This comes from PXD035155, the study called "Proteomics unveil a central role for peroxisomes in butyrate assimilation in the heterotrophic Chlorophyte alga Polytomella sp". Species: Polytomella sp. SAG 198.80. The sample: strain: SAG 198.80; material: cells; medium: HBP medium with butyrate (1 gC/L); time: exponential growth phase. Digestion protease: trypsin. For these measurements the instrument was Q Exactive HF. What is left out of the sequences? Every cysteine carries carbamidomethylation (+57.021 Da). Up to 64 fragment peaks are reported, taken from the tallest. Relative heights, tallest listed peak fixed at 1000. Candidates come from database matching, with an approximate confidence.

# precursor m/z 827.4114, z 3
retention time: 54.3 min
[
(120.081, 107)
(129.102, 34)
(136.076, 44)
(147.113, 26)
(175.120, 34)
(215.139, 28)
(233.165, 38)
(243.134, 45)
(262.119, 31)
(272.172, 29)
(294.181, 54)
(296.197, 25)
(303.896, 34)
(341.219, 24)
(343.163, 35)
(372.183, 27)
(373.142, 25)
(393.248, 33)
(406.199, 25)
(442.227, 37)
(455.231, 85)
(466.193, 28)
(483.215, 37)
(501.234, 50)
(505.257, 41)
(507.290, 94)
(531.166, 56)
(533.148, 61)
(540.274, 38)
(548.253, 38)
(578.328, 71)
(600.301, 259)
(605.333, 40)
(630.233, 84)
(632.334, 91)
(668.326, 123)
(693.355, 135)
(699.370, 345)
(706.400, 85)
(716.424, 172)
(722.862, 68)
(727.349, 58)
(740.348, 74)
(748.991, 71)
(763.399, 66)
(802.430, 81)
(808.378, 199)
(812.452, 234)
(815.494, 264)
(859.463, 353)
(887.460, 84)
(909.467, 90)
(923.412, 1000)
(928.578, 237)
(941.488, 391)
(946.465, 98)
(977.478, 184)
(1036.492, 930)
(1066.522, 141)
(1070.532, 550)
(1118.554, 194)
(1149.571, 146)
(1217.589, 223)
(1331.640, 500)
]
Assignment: KENEVVLEEFNLLDDDANVFK
Chance of being right: 99%
Elemental formula: C110H170N26O39
Error: +0.2 ppm
Intensity explained: 64%
Bond coverage: 18 of 20
Protein match: Prefoldin subunit 6 (PPAR00522_LOCUS5610, A0A7S0YAF3)
Position in protein: 38-58
Assignments: imm(F) (120.081); y1-H2O (129.102); y1 (147.113); int LE-CO (215.139); int LE (243.134); int FN (262.119); y2 (294.181); int NLL (341.219); int NEV (343.163); b3 (372.183); y3 (393.248); int NEVV (442.227); b4-H2O (483.215); b4 (501.234); y4 (507.290); y5 (578.328); b5 (600.301); y6 (693.355); b6 (699.370); b12++ (722.862); y7 (808.378); b7 (812.452); y8 (923.412); b8 (941.488); y9 (1036.492); b9 (1070.532); y10 (1149.571); b10 (1217.589); b11 (1331.640)